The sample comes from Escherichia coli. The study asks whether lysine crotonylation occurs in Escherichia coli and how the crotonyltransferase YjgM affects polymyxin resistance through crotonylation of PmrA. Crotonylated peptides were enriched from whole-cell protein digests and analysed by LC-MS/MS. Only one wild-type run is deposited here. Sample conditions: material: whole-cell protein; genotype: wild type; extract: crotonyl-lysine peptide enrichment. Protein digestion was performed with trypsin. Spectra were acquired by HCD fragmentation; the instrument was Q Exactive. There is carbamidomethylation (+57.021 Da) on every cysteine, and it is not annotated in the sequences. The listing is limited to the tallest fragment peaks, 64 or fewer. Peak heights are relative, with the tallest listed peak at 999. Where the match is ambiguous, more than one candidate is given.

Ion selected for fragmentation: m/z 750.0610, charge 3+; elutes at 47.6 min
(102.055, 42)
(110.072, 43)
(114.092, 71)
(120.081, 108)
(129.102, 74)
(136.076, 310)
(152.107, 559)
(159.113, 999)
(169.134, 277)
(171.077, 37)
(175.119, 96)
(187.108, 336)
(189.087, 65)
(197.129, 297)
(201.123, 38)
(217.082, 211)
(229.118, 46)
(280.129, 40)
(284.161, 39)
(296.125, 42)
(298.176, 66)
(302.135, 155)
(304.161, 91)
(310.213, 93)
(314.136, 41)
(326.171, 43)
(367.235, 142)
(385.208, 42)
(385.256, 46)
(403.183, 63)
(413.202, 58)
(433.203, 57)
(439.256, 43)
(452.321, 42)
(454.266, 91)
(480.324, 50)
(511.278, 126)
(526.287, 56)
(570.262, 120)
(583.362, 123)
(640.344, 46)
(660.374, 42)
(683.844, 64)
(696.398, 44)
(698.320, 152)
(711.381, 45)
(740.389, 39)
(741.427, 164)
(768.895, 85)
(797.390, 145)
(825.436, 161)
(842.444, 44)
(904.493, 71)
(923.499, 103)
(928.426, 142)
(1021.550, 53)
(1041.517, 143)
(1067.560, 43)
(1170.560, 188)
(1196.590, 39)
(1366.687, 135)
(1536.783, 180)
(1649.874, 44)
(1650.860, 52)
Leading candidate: SVDTPVIGLK[+68.0262]ELMVQHEER - high, 99%
Modified residues: crotonylation on K10; Elemental formula: C98H162N26O32S; Theoretical neutral mass: 2247.1569 Da; Error: +1.9 ppm; Intensity explained: 66%; Bond coverage: 16 of 18; Measured neutral mass: 2247.161 Da; Order not shown by the fragments: S1-V2, P5-V6
Assigned peaks:
- 102.06: imm(E)
- 110.07: imm(H)
- 159.11: a2
- 169.13: PV-CO internal
- 175.12: y1
- 187.11: b2
- 189.09: DT-CO internal
- 197.13: PV internal
- 217.08: DT internal
- 296.13: DTP-H2O internal
- 298.18: TPV internal
- 302.14: b3
- 304.16: y2
- 310.21: LK[+68.0262] internal
- 314.14: DTP internal
- 326.17: K[+68.0262]E internal
- 367.24: GLK[+68.0262] internal
- 403.18: b4
- 413.20: VDTP internal
- 433.20: y3
- 439.26: LK[+68.0262]E internal
- 570.26: y4
- 683.84: y10^2
- 698.32: y5
- 740.39: y11^2
- 768.90: y12^2
- 797.39: y6
- 825.44: y13^2
- 923.50: y15^2
- 928.43: y7
- 1041.52: y8
- 1170.56: y9
- 1366.69: y10
- 1536.78: y12
- 1649.87: y13